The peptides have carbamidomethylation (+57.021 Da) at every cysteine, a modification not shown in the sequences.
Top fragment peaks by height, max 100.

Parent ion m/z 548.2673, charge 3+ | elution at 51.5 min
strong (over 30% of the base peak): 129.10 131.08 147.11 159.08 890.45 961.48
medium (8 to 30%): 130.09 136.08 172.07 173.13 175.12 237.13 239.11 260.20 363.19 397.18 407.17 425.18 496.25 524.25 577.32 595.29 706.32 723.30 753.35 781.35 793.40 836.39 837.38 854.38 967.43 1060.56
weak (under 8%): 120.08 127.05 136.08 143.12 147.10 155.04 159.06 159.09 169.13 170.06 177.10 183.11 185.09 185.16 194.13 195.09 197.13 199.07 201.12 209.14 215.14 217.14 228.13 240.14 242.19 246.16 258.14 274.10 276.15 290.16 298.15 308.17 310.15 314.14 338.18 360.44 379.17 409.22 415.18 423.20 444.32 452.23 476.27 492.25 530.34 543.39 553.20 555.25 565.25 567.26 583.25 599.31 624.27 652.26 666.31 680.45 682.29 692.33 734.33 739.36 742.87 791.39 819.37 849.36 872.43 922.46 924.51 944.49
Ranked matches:
#1 SADATHVAPSETISEK | secure, 99%
Modified residues: none | Formula: C68H111N19O28 | Monoisotopic mass: 1641.7846 Da | Explained intensity: 60% | Backbone bonds with an ion: 12 of 15 | From protein: dihydrolipoyllysine-residue succinyltransferase (LOC100799149, I1JJB5) | Location: 172-187 | Observed mass: 1641.780 Da | Residues the ladder does not order: S1-A2, A4-T5, S10-E11
Peak annotations: a2 = 131.08; y1-H2O = 129.10; y1 = 147.11; b2 = 159.08; y9 = 961.48; y8 = 890.45; y1-NH3 = 130.09; int DATH = 425.18; y3 = 363.19; y7 = 793.40; y5 = 577.32; int IS-CO = 173.13; int HV = 237.13; y10 = 1060.56; int TH = 239.11; b8 = 753.35; int ATHV = 409.22; y8-H2O = 872.43; y2-H2O = 258.14; int TI = 215.14; b3 = 274.10; int HV-CO = 209.14; int ATH = 310.15; y2 = 276.15; b6 = 583.25; y4 = 476.27; int IS = 201.12; y11++ = 599.31; int PSET = 415.18; int PSE = 314.14; a6 = 555.25; y14++ = 742.87; int THV = 338.18; int HVA = 308.17; int PS = 185.09; int IS-H2O = 183.11; int TI-H2O = 197.13
Probable second peptide in the scan: GNEDHVAIIK (2+, m/z 548.29): b2 = 172.07; y2 = 260.20; y4 = 444.32; b5 = 553.20; y6 = 680.45; b7 = 723.30; b8 = 836.39; y8 = 924.51

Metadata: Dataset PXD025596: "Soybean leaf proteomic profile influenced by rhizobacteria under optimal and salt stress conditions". The sample is from Glycine max. Protease: trypsin. The instrument was Q Exactive HF.